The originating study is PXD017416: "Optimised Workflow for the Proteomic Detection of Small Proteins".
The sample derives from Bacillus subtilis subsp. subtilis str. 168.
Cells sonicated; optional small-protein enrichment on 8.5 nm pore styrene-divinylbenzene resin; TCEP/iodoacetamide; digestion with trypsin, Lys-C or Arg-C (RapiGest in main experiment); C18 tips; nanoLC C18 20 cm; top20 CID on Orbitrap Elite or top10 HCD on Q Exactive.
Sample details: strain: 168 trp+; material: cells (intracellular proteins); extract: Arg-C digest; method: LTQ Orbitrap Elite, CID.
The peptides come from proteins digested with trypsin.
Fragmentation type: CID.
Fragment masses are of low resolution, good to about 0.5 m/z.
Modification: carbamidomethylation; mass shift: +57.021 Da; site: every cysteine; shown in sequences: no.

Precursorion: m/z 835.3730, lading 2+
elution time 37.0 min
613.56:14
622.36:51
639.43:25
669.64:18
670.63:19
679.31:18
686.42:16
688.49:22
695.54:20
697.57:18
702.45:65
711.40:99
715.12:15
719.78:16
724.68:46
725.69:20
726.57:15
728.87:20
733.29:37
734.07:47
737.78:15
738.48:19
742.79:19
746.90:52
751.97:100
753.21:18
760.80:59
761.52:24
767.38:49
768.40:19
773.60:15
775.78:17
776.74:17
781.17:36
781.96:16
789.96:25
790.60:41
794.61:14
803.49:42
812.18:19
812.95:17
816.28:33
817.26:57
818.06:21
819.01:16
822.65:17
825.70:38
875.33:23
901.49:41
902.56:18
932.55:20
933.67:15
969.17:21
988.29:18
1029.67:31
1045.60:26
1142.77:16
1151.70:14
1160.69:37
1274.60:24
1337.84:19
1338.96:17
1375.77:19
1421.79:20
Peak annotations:
  688.49 y13^2+
  711.40 b13^2+
  738.48 y7
  875.33 y8
  932.55 b8
  933.67 b8 isotope
  988.29 y9
  1045.60 b9
  1160.69 b10
  1274.60 y12 or b12
  1375.77 y13
  1421.79 b13
ID: YMTGQTLHIDGGM(ox)VM, probability 0.99
Error: +0.3 ppm | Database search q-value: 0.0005 | Protein's organism: Bacillus subtilis | Stretches of unproven order: Y1-M2, T3-T6, G11-M13, V14-M15